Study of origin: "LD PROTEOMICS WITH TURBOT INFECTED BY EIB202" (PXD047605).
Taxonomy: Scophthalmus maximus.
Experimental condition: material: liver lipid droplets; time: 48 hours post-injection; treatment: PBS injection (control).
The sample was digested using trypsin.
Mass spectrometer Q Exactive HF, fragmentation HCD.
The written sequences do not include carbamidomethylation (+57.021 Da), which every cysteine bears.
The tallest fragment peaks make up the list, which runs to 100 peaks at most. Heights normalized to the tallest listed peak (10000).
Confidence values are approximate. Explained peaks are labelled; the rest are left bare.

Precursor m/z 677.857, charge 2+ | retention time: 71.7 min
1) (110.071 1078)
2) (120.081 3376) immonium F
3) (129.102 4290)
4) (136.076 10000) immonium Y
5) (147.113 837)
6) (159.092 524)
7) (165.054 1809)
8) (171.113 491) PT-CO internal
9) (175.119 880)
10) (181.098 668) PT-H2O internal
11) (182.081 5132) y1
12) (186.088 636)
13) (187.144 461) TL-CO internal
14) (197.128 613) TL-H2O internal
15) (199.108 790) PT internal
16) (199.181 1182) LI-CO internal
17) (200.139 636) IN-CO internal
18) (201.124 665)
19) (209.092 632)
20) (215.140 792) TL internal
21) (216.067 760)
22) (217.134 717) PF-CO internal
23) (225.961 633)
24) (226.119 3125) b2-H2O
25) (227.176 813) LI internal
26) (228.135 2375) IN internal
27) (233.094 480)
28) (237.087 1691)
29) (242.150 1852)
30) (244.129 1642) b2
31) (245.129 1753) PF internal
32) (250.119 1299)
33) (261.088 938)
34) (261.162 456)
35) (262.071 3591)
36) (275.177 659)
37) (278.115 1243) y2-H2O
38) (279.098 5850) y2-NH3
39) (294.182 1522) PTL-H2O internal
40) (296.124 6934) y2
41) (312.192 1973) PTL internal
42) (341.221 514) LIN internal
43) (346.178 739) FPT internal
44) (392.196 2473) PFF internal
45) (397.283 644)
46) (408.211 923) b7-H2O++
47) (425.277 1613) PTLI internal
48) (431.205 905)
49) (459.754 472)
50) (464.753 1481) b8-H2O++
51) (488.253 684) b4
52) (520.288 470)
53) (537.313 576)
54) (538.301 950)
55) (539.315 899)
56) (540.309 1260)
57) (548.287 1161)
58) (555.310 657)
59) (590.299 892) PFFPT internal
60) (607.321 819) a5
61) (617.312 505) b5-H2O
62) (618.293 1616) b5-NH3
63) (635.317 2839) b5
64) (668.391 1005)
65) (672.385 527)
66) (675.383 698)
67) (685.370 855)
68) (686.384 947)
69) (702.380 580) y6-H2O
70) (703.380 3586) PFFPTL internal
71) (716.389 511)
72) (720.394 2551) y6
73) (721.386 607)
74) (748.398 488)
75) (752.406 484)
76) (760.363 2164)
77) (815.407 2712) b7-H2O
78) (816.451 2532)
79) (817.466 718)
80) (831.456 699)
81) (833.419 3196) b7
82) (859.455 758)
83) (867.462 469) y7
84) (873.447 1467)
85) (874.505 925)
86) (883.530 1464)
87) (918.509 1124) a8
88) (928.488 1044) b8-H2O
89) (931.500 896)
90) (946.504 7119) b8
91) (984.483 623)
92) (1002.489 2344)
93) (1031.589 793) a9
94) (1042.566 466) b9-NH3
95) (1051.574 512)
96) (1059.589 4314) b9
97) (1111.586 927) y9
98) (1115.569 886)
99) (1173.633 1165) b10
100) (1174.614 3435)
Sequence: DKPFFPTLINY
Certainty: 0.98
Mods: none | Share of listed intensity explained: 63% | Backbone bonds with an ion: 7 of 10 | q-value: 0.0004 | Order not shown by the fragments: D1-K2, P3-F4, P6-T7